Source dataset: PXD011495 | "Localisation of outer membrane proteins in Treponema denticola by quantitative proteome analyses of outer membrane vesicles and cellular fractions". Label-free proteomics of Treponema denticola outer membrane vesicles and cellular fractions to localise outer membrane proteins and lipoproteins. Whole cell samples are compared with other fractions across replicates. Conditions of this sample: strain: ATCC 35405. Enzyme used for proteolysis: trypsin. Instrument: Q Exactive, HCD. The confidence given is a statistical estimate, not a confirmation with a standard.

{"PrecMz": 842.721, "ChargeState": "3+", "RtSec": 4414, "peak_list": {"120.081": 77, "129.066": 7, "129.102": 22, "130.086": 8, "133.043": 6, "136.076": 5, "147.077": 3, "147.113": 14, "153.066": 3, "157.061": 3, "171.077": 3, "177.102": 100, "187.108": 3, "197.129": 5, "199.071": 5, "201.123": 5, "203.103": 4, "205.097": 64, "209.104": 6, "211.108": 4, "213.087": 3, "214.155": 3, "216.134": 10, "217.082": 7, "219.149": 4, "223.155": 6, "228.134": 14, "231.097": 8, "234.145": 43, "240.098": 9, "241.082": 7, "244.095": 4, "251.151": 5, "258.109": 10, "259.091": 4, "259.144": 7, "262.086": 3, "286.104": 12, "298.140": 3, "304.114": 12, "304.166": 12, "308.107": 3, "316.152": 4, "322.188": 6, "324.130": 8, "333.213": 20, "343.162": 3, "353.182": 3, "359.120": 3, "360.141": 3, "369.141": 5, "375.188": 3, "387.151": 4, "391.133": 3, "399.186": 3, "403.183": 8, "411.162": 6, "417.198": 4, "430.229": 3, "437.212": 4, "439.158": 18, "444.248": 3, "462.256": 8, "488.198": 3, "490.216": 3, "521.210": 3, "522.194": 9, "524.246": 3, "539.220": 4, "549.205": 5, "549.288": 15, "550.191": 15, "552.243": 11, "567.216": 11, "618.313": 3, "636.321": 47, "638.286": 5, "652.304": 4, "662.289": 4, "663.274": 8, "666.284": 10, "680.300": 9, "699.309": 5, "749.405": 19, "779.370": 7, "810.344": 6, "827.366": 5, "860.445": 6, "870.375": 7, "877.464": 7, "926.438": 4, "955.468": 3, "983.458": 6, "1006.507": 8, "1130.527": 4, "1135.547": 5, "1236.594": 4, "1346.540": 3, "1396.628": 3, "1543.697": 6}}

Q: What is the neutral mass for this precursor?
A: Result 2525.141 Da; calc: (m/z − 1.00728) × 3.

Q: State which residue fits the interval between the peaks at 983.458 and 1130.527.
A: The difference is 147.069, which corresponds to phenylalanine (F), residue mass 147.068.

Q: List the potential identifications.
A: GFVQDDAHIFC(+57.02)TEEQISSEVSK
P(correct): 0.99

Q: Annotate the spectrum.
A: 177.102 [a2], 120.081 [immonium F], 205.097 [b2], 636.321 [y6], 234.145 [y2], 129.102 [y1-H2O], 333.213 [y3], 749.405 [y7], 439.158 [int. DDAH], 549.288 [y5], 228.134 [int. VQ], 147.113 [y1], 304.166 [b3], 286.104 [int. SSE-H2O], 304.114 [int. SSE], 216.134 [y2-H2O], 258.109 [int. EQ], 240.098 [int. EQ-H2O], 130.086 [y1-NH3], 462.256 [y4], 403.183 [int. SSEV], 231.097 [int. TE], 1006.507 [y9], 324.130 [int. DAH], 870.375 [b8], 877.464 [y8], 241.082 [int. EE-H2O], 217.082 [int. SE], 860.445 [y8-NH3], 209.104 [int. AH], 1543.697 [y13], 983.458 [b9], 223.155 [int. HI-CO], 133.043 [immonium C(cam)], 322.188 [int. AHI], 201.123 [int. IS], 369.141 [int. EEQ-H2O], 251.151 [int. HI], 1135.547 [y10], 199.071 [int. SE-H2O], 1130.527 [b10], 437.212 [int. DAHI], 259.091 [int. EE], 244.095 [int. QD], 203.103 [int. TE-CO], 417.198 [int. ISSE], 316.152 [int. SEV], 387.151 [int. EEQ], 1236.594 [y11], 360.141 [int. TEE], 444.248 [y4-H2O], 213.087 [int. TE-H2O], 1396.628 [y12], 618.313 [y6-H2O], 343.162 [int. VQD], 430.229 [y8-H2O^2], 298.140 [int. SEV-H2O], 488.198 [int. TEEQ], 308.107 [int. FC(+57.02)], 359.120 [int. QDD], 262.086 [int. C(+57.02)T], 187.108 [int. VS], 955.468 [a9]